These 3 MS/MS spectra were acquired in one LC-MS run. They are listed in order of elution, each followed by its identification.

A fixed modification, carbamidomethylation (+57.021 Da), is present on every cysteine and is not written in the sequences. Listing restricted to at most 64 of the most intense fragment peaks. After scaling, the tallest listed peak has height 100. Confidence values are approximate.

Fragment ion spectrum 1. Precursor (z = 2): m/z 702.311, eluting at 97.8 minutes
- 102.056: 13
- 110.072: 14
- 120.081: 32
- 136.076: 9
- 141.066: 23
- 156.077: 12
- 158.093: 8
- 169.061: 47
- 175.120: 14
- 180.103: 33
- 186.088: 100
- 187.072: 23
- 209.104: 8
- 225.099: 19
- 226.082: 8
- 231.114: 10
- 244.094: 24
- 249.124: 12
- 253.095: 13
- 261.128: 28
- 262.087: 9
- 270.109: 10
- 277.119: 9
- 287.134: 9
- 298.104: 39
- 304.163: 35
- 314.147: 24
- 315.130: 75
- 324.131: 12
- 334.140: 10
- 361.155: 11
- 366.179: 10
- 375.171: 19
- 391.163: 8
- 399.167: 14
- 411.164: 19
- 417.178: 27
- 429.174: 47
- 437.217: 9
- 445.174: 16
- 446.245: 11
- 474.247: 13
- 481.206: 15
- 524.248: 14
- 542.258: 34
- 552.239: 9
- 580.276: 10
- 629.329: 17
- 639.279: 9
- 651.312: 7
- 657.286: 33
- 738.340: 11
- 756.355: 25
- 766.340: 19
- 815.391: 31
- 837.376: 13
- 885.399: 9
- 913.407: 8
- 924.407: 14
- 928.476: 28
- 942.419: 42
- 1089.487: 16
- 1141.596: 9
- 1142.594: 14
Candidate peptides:
1) ANEFGEVDLN[Deamidated]HAS (0.99)
What each peak is:
y3	314.15
y4	429.17
y5	542.26
y6	657.29
y7	756.36
y8	885.40
y9	942.42
y10	1089.49
b2	186.09
b3	315.13
y4-18	411.16
y5-18	524.25
y6-18	639.28
y7-18	738.34
y9-18	924.41
b2-17	169.06
b3-17	298.10
b4-17	445.17
a2	158.09
a3	287.13
GE internal	187.07
HA internal	209.10
N[Deamidated]H-28 internal	225.10
NE-18 internal	226.08
NE internal	244.09
EF-28 internal	249.12
N[Deamidated]H internal	253.10
EF internal	277.12
N[Deamidated]HA internal	324.13
EFG internal	334.14
LN[Deamidated]H internal	366.18
NEF internal	391.16
LN[Deamidated]HA internal	437.22
DLN[Deamidated]H internal	481.21
Imm-E	102.06
Imm-H	110.07
Imm-F	120.08

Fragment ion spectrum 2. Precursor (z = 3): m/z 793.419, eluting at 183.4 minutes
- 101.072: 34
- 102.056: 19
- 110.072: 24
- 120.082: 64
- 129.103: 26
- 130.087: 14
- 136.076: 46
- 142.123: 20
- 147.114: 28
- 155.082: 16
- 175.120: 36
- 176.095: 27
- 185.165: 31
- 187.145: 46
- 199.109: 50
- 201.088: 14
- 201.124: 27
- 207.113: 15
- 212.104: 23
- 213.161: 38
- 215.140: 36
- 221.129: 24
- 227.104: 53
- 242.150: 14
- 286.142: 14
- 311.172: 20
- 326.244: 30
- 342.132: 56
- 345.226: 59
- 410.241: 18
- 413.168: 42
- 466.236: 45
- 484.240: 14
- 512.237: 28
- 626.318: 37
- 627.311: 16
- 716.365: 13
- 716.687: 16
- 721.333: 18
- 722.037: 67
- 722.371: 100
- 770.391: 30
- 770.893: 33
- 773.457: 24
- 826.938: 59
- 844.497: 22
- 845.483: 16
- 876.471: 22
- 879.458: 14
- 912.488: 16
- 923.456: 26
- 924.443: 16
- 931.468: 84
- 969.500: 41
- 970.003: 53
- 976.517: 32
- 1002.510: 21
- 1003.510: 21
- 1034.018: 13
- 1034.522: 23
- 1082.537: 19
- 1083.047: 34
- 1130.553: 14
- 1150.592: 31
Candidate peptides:
1) LTPEDAVLSDELNHASIIDGIR (0.90)
What each peak is:
y1	175.12
y3	345.23
y7	773.46
y8	844.50
y14^2+	770.39
y15^2+	826.94
y16^2+	876.47
y18^2+	969.50
y19^2+	1034.02
y20^2+	1082.54
y20^3+	722.04
b2	215.14
b6	627.31
a2	187.15
DAV internal	286.14
PED internal	342.13
PEDA internal	413.17
PEDAV internal	512.24
Imm-E	102.06
Imm-H	110.07
y20^3+ isotope	722.37
y14^2+ isotope	770.89
y18^2+ isotope	970.00
y19^2+ isotope	1034.52
y20^2+ isotope	1083.05

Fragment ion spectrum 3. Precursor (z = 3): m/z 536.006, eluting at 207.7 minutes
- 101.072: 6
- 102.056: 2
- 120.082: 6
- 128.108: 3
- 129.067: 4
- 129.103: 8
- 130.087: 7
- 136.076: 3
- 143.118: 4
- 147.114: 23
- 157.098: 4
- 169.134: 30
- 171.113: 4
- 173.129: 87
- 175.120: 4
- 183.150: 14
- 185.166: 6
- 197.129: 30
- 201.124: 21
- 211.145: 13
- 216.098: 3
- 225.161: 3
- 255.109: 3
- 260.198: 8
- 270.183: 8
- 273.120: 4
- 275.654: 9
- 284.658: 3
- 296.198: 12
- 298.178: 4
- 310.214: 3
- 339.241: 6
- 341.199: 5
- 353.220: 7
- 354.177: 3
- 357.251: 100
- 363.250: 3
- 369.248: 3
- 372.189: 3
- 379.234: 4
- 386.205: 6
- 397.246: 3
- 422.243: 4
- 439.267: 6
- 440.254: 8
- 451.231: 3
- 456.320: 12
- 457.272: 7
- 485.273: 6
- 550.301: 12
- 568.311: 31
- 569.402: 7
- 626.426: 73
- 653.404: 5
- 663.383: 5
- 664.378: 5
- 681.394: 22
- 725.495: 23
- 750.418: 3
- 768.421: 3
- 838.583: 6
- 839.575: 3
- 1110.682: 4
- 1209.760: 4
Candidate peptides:
1) SLPVVGSQLVGLVPLK (0.98)
What each peak is:
y1	147.11
y2	260.20
y3	357.25
y4	456.32
y5	569.40
y6	626.43
y7	725.50
y7^2+	363.25
y8	838.58
y12	1209.76
b2	201.12
b3	298.18
b4	397.25
b8	768.42
y1-18	129.10
y1-17	130.09
y3-18	339.24
b4-18	379.23
b8-18	750.42
a2	173.13
a3	270.18
a4	369.25
GL-28 internal	143.12
VG internal	157.10
PV-28 internal	169.13
GL internal	171.11
LP-28 internal	183.15
PV internal	197.13
LP internal	211.15
SQ internal	216.10
GSQ-18 internal	255.11
GSQ internal	273.12
PVV internal	296.20
LPV internal	310.21
PVVG internal	353.22
VGSQ internal	372.19
GSQL internal	386.21
PVVGS internal	440.25
PVVGSQ internal	568.31
Imm-Q	101.07

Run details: The sample was sourced from Homo sapiens. Conditions of this sample: method: Q Exactive, LC-MS/MS. Dissociation method: HCD.